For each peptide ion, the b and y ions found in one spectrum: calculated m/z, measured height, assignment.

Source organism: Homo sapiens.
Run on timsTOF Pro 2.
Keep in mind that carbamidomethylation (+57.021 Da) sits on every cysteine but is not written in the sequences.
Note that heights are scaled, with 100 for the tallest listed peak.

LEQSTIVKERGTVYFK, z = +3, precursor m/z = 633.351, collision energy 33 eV
m/z: 243.1339 | I: 44 b2
m/z: 294.1812 | I: 26 y2
m/z: 371.1925 | I: 36 b3
m/z: 435.7452 | I: 20 y7(2+)
m/z: 457.2445 | I: 36 y3
m/z: 458.2245 | I: 19 b4
m/z: 500.2665 | I: 32 y8(2+)
m/z: 556.3130 | I: 57 y4
m/z: 559.2722 | I: 10 b5
m/z: 564.3140 | I: 53 y9(2+)
m/z: 592.8353 | I: 25 b10(2+)
m/z: 613.8482 | I: 33 y10(2+)
m/z: 621.3461 | I: 33 b11(2+)
m/z: 657.3607 | I: 4 y5
m/z: 670.3903 | I: 42 y11(2+)
m/z: 671.8699 | I: 13 b12(2+)
m/z: 672.3563 | I: 8 b6
m/z: 714.3821 | I: 8 y6
m/z: 720.9141 | I: 16 y12(2+)
m/z: 721.4041 | I: 32 b13(2+)
m/z: 764.4301 | I: 100 y13(2+)
m/z: 771.4247 | I: 15 b7
m/z: 802.9358 | I: 28 b14(2+)
m/z: 828.4594 | I: 58 y14(2+)
m/z: 870.4832 | I: 17 y7
m/z: 876.4700 | I: 13 b15(2+)
m/z: 892.9807 | I: 73 y15(2+)
m/z: 899.5197 | I: 9 b8
m/z: 999.5258 | I: 16 y8
m/z: 1028.5623 | I: 13 b9
m/z: 1127.6207 | I: 26 y9
m/z: 1226.6892 | I: 13 y10
m/z: 1339.7732 | I: 3 y11
m/z: 1440.8209 | I: 5 y12
m/z: 1441.8009 | I: 12 b13
m/z: 1527.8529 | I: 4 y13

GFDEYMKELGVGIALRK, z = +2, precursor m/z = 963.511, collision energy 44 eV
m/z: 320.1241 | I: 69 b3
m/z: 416.2980 | I: 52 y3
m/z: 487.3351 | I: 78 y4
m/z: 612.2300 | I: 100 b5
m/z: 657.4406 | I: 72 y6
m/z: 813.5305 | I: 45 y8
m/z: 926.6146 | I: 45 y9
m/z: 1000.4081 | I: 37 b8
m/z: 1055.6571 | I: 61 y10
m/z: 1113.4921 | I: 74 b9
m/z: 1183.7521 | I: 30 y11
m/z: 1314.7926 | I: 40 y12
m/z: 1439.6875 | I: 37 b13

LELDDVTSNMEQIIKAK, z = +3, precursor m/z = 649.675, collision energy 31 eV
m/z: 243.1339 | I: 29 b2
m/z: 346.2449 | I: 26 y3
m/z: 356.2180 | I: 21 b3
m/z: 459.3289 | I: 14 y4
m/z: 480.7810 | I: 25 y8(2+)
m/z: 537.8024 | I: 17 y9(2+)
m/z: 572.4130 | I: 20 y5
m/z: 581.3184 | I: 26 y10(2+)
m/z: 586.2719 | I: 17 b5
m/z: 631.8423 | I: 24 y11(2+)
m/z: 681.3765 | I: 27 y12(2+)
m/z: 685.3403 | I: 17 b6
m/z: 700.4716 | I: 23 y6
m/z: 738.8900 | I: 28 y13(2+)
m/z: 786.3880 | I: 13 b7
m/z: 796.4034 | I: 51 y14(2+)
m/z: 829.5142 | I: 20 y7
m/z: 852.9455 | I: 100 y15(2+)
m/z: 917.4667 | I: 28 y16(2+)
m/z: 960.5547 | I: 16 y8
m/z: 1074.5975 | I: 3 y9
m/z: 1118.5034 | I: 8 b10
m/z: 1161.6296 | I: 8 y10
m/z: 1262.6772 | I: 13 y11

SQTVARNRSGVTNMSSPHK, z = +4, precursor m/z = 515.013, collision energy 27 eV
m/z: 381.2245 | I: 69 y3
m/z: 468.2565 | I: 53 y4
m/z: 555.2885 | I: 79 y5
m/z: 578.8127 | I: 83 b11(2+)
m/z: 629.3365 | I: 80 b12(2+)
m/z: 686.3580 | I: 100 b13(2+)
m/z: 751.8782 | I: 67 b14(2+)
m/z: 800.3719 | I: 30 y7

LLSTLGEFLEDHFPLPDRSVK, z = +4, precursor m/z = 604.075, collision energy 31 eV
m/z: 227.1754 | I: 20 b2
m/z: 351.2007 | I: 66 y6(2+)
m/z: 456.2691 | I: 65 y8(2+)
m/z: 489.3144 | I: 56 y4
m/z: 598.3328 | I: 44 y10(2+)
m/z: 604.3413 | I: 90 y5
m/z: 655.8462 | I: 51 y11(2+)
m/z: 701.3940 | I: 72 y6
m/z: 720.3675 | I: 48 y12(2+)
m/z: 776.9095 | I: 90 y13(2+)
m/z: 850.4437 | I: 57 y14(2+)
m/z: 911.5309 | I: 58 y8
m/z: 914.9650 | I: 89 y15(2+)
m/z: 943.4758 | I: 100 y16(2+)
m/z: 1000.0178 | I: 43 y17(2+)
m/z: 1050.5416 | I: 49 y18(2+)
m/z: 1058.5994 | I: 26 y9
m/z: 1094.0576 | I: 61 y19(2+)
m/z: 1134.0890 | I: 5 b20(2+)

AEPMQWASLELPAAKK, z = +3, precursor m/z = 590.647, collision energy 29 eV
m/z: 257.6710 | I: 30 y5(2+)
m/z: 275.2078 | I: 21 y2
m/z: 346.2449 | I: 23 y3
m/z: 417.2820 | I: 12 y4
m/z: 429.1802 | I: 18 b4
m/z: 435.2764 | I: 23 y8(2+)
m/z: 478.7924 | I: 23 y9(2+)
m/z: 514.3110 | I: 24 y10(2+)
m/z: 514.3348 | I: 98 y5
m/z: 557.2388 | I: 15 b5
m/z: 607.3506 | I: 27 y11(2+)
m/z: 627.4188 | I: 32 y6
m/z: 671.3799 | I: 20 y12(2+)
m/z: 736.9001 | I: 22 y13(2+)
m/z: 743.3181 | I: 9 b6
m/z: 756.4614 | I: 55 y7
m/z: 785.4265 | I: 100 y14(2+)
m/z: 869.5455 | I: 21 y8
m/z: 901.3873 | I: 5 b8
m/z: 956.5775 | I: 19 y9
m/z: 1027.6146 | I: 18 y10
m/z: 1143.5139 | I: 14 b10
m/z: 1213.6940 | I: 13 y11
m/z: 1341.7526 | I: 18 y12
m/z: 1472.7930 | I: 2 y13

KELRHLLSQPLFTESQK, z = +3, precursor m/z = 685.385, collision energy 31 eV
m/z: 362.2034 | I: 42 y3
m/z: 389.2401 | I: 36 b6(2+)
m/z: 445.7822 | I: 50 b7(2+)
m/z: 475.2531 | I: 100 y8(2+)
m/z: 489.2982 | I: 38 b8(2+)
m/z: 491.2460 | I: 24 y4
m/z: 539.2824 | I: 34 y9(2+)
m/z: 553.3275 | I: 75 b9(2+)
m/z: 582.7984 | I: 33 y10(2+)
m/z: 592.2937 | I: 46 y5
m/z: 601.8538 | I: 43 b10(2+)
m/z: 658.3959 | I: 18 b11(2+)
m/z: 695.8824 | I: 42 y12(2+)
m/z: 731.9301 | I: 35 b12(2+)
m/z: 739.3621 | I: 30 y6
m/z: 777.4730 | I: 24 b6
m/z: 852.4462 | I: 43 y7
m/z: 890.5571 | I: 34 b7
m/z: 899.0045 | I: 46 y15(2+)
m/z: 949.4989 | I: 44 y8
m/z: 954.5205 | I: 3 b16(2+)
m/z: 963.5258 | I: 37 y16(2+)
m/z: 1077.5575 | I: 16 y9
m/z: 1105.6477 | I: 30 b9
m/z: 1164.5895 | I: 15 y10

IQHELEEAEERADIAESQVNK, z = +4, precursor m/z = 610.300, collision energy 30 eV
m/z: 261.1557 | I: 31 y2
m/z: 360.2242 | I: 23 y3
m/z: 379.2088 | I: 85 b3
m/z: 440.2140 | I: 24 b7(2+)
m/z: 444.7429 | I: 32 y8(2+)
m/z: 475.7325 | I: 27 b8(2+)
m/z: 488.2827 | I: 32 y4
m/z: 508.2514 | I: 78 b4
m/z: 540.2538 | I: 59 b9(2+)
m/z: 575.3148 | I: 34 y5
m/z: 621.3355 | I: 24 b5
m/z: 680.3468 | I: 33 y12(2+)
m/z: 704.3574 | I: 100 y6
m/z: 744.8681 | I: 69 y13(2+)
m/z: 750.3781 | I: 30 b6
m/z: 775.3945 | I: 58 y7
m/z: 775.8577 | I: 74 b13(2+)
m/z: 780.3867 | I: 45 y14(2+)
m/z: 832.3997 | I: 92 b14(2+)
m/z: 844.9080 | I: 61 y15(2+)
m/z: 867.9183 | I: 89 b15(2+)
m/z: 879.4207 | I: 23 b7
m/z: 909.4292 | I: 38 y16(2+)
m/z: 932.4396 | I: 51 b16(2+)
m/z: 950.4578 | I: 24 b8
m/z: 975.9556 | I: 26 b17(2+)
m/z: 1030.4926 | I: 37 y18(2+)
m/z: 1039.9849 | I: 35 b18(2+)
m/z: 1074.5426 | I: 32 y10

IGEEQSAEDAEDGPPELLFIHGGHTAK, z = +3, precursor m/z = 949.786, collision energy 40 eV
m/z: 300.1554 | I: 38 b3
m/z: 410.7249 | I: 87 y8(2+)
m/z: 484.2591 | I: 72 y9(2+)
m/z: 570.2994 | I: 88 y6
m/z: 597.3431 | I: 67 y11(2+)
m/z: 644.2886 | I: 75 b6
m/z: 715.3257 | I: 58 b7
m/z: 787.4279 | I: 64 y15(2+)
m/z: 820.4424 | I: 29 y8
m/z: 909.4626 | I: 75 y17(2+)
m/z: 944.9813 | I: 21 y18(2+)
m/z: 959.3953 | I: 49 b9
m/z: 967.5108 | I: 52 y9
m/z: 1030.4324 | I: 100 b10
m/z: 1067.0160 | I: 70 y20(2+)
m/z: 1080.5948 | I: 25 y10
m/z: 1102.5345 | I: 38 y21(2+)
m/z: 1146.0505 | I: 67 y22(2+)
m/z: 1196.5507 | I: 58 b23(2+)
m/z: 1274.5020 | I: 30 b12